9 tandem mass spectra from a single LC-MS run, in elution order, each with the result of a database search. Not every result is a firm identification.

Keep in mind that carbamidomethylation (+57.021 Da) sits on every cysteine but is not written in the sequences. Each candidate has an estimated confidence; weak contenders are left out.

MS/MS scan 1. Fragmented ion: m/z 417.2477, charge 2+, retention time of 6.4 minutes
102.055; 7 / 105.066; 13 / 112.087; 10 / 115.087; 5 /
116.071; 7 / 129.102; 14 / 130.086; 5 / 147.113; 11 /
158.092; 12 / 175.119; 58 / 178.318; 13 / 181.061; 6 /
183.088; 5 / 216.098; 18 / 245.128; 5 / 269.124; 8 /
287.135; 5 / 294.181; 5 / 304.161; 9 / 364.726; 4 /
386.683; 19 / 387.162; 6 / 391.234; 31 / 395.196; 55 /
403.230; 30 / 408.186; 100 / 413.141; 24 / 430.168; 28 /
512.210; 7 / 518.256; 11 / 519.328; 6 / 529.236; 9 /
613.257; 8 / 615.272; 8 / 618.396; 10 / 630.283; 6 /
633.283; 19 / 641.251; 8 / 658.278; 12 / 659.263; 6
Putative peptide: SQVKPFK
Assignment confidence: strong
Labelled peaks: 147.113 -> y1; 294.181 -> y2; 391.234 -> y3; 519.328 -> y4; 618.396 -> y5; 216.098 -> b2; 129.102 -> y1-H2O; 130.086 -> y1-NH3

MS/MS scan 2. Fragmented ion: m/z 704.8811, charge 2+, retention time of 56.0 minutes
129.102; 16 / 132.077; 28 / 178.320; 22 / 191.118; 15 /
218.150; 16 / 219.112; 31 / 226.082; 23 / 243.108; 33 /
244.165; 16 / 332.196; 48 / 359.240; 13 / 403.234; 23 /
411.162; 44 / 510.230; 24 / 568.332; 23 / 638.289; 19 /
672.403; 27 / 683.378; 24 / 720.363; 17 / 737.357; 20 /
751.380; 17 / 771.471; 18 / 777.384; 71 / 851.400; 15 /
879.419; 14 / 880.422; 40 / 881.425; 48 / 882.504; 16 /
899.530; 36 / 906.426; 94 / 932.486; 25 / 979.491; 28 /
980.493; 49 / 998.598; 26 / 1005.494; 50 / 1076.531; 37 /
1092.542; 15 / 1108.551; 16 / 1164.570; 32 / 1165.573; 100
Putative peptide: [Carbamyl]-TEHVQVGGLQVAK
Assignment confidence: moderate
Labelled peaks: 218.150 -> y2; 672.403 -> y7; 771.471 -> y8; 899.530 -> y9; 998.598 -> y10; 568.332 -> y11++; 411.162 -> b3; 510.230 -> b4; 638.289 -> b5; 737.357 -> b6; 851.400 -> b8; 1092.542 -> b10; 129.102 -> y1-H2O; 882.504 -> y9-NH3

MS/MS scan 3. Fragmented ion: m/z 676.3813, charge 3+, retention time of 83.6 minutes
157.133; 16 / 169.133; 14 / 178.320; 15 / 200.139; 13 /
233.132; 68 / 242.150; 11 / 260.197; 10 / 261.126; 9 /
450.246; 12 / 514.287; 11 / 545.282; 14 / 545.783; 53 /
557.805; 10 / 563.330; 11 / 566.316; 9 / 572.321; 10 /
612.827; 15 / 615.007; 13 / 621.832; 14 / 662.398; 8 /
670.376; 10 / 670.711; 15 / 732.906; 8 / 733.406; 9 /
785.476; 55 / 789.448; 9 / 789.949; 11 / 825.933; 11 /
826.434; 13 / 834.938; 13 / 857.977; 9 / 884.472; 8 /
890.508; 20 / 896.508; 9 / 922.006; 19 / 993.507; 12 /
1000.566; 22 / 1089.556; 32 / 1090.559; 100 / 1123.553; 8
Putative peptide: none found

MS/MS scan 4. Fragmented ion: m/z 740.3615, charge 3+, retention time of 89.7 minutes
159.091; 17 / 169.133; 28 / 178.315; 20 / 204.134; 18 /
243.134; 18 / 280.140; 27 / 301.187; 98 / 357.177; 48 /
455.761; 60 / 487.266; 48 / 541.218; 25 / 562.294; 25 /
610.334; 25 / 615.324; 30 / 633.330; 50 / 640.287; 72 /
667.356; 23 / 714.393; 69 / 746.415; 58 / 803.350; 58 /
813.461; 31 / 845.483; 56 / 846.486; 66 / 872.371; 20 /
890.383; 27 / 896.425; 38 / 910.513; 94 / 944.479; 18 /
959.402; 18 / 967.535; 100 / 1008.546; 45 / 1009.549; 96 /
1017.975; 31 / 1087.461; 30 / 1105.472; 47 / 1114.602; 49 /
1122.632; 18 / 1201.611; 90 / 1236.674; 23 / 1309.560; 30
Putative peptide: DQ[Deamidated]SHTVYSSPFGPVVQWPGK with an M+2 precursor
Assignment confidence: strong
Labelled peaks: 204.134 -> y2; 301.187 -> y3; 487.266 -> y4; 615.324 -> y5; 714.393 -> y6; 813.461 -> y7; 910.513 -> y8; 455.761 -> y8++; 967.535 -> y9; 1114.602 -> y10; 610.334 -> internal-PVVQW; 159.091 -> W immonium

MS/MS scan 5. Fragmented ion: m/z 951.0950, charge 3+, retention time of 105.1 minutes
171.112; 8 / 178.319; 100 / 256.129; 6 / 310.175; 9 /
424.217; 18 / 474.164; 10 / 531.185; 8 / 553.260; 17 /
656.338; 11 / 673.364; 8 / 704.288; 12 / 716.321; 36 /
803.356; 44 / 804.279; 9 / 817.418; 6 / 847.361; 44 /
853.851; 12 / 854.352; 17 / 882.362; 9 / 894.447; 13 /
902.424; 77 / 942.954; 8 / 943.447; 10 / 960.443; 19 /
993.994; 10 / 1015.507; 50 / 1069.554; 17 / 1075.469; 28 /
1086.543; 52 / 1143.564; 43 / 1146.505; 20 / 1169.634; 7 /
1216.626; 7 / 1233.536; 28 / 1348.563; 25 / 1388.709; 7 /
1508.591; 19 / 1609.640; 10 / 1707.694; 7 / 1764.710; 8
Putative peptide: KGEMEEVVIAGPTCDSADIMYENYK with an M+2 precursor
Assignment confidence: very strong
Labelled peaks: 310.175 -> y2; 424.217 -> y3; 553.260 -> y4; 716.321 -> y5; 847.361 -> y6; 960.443 -> y7; 1075.469 -> y8; 1146.505 -> y9; 1233.536 -> y10; 1348.563 -> y11; 1508.591 -> y12; 1609.640 -> y13; 853.851 -> y14++; 882.362 -> y15++; 704.288 -> b6; 803.356 -> b7; 902.424 -> b8; 1015.507 -> b9; 1086.543 -> b10; 1143.564 -> b11; 256.129 -> internal-GPT; 474.164 -> internal-PTCD; 854.352 -> y14++ 13C

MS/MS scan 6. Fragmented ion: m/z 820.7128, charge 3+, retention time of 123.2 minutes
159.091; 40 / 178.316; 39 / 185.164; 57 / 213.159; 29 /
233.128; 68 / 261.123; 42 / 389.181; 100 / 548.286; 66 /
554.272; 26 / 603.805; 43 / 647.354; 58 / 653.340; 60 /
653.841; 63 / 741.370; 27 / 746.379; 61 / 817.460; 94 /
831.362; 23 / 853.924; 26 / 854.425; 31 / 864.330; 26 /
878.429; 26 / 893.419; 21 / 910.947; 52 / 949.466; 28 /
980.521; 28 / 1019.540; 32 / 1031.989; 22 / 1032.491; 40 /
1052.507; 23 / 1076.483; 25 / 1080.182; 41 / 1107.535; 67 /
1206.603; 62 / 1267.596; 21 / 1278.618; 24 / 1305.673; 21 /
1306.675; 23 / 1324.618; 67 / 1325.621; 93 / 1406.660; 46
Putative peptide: EAMEANGLGYVGGDDYGLVCLQK with an M+1 precursor
Assignment confidence: strong
Could also be: EAMEAN[Deamidated]GLGYVGGDDYGLVCLQK, very weak
Labelled peaks (first sequence): 548.286 -> y4; 647.354 -> y5; 817.460 -> y7; 980.521 -> y8; 1267.596 -> y11; 1324.618 -> y12; 1406.660 -> y13-NH3; 1325.621 -> y12 13C

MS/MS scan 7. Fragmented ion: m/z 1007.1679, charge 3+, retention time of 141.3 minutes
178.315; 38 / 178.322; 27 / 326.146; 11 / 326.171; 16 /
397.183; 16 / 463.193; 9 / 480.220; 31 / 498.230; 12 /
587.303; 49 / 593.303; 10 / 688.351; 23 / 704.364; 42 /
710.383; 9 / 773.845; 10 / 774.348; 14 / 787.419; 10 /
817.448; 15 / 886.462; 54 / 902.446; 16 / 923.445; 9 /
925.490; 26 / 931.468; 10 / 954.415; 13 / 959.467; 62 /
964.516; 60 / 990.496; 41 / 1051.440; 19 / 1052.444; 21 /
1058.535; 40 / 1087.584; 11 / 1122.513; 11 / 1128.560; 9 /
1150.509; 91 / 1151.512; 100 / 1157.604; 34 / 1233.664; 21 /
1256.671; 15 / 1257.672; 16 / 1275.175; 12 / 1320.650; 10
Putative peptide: HWYQSWYVPNNATLVVVGDVTPDEVK with an M+3 precursor
Assignment confidence: moderate
Could also be: HWYQSWYVPN[Deamidated]NATLVVVGDVTPDEVK with an M+2 precursor, very weak
Labelled peaks (first sequence): 587.303 -> y5; 688.351 -> y6; 787.419 -> y7; 902.446 -> y8; 959.467 -> y9; 1058.535 -> y10; 1157.604 -> y11; 1256.671 -> y12; 1051.440 -> b7; 1150.509 -> b8; 773.845 -> b12++; 1122.513 -> a8; 326.146 -> internal-PNN; 397.183 -> internal-PNNA; 498.230 -> internal-PNNAT; 774.348 -> b12++ 13C; 1052.444 -> b7 13C; 1151.512 -> b8 13C; 1257.672 -> y12 13C

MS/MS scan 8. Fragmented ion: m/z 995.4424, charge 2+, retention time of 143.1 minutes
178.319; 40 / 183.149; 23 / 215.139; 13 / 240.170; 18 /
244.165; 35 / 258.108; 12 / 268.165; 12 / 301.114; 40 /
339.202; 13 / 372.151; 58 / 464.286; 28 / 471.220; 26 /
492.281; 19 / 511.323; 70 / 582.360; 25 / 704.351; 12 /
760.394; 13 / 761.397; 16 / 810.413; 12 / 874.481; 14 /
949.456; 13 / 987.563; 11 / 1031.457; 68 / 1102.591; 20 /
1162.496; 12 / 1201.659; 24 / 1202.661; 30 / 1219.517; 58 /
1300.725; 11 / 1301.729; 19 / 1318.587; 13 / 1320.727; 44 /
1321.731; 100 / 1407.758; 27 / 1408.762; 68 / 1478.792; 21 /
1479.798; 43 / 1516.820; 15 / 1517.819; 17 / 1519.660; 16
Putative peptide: [Carbamyl]-AEGAVNSVGMPDDWANWK
Assignment confidence: weak
Labelled peaks: 704.351 -> y5; 1031.457 -> y8; 1162.496 -> y9; 1219.517 -> y10; 1318.587 -> y11; 1519.660 -> y13; 301.114 -> b3; 372.151 -> b4; 471.220 -> b5; 258.108 -> internal-EGA

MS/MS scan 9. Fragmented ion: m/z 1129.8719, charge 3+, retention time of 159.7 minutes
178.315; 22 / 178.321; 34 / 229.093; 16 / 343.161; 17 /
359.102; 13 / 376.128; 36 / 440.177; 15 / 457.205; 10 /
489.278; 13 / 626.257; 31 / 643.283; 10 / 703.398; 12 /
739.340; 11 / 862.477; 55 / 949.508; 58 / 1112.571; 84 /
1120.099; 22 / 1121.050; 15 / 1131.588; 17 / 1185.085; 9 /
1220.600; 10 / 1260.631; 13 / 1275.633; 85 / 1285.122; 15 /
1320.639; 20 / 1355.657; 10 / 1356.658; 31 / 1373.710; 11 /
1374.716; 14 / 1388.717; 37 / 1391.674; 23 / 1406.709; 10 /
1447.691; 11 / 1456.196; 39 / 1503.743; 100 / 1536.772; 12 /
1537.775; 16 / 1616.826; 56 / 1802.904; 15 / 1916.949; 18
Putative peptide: NNM[Oxidation]VEAAAEASEELMN[Deamidated]KYLEGEELTNVEIK with an M+2 precursor
Assignment confidence: strong
Labelled peaks: 703.398 -> y6; 1131.588 -> y10; 1260.631 -> y11; 1373.710 -> y12; 1536.772 -> y13; 1185.085 -> y20++; 1220.600 -> y21++; 1285.122 -> y22++; 1320.639 -> y23++; 1391.674 -> y25++; 1456.196 -> y26++; 229.093 -> b2; 376.128 -> b3; 1447.691 -> y26-NH3++; 359.102 -> b3-NH3; 343.161 -> internal-NVE; 1374.716 -> y12 13C; 1537.775 -> y13 13C

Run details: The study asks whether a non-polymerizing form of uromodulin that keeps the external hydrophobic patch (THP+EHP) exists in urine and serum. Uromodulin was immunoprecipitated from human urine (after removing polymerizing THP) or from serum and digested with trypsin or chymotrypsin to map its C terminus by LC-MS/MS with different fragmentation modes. Recorded for this sample: organism: Homo sapiens; method: Orbitrap Fusion Lumos, trypsin digest, EThcD. Protease: trypsin. Ion dissociation was performed by HCD.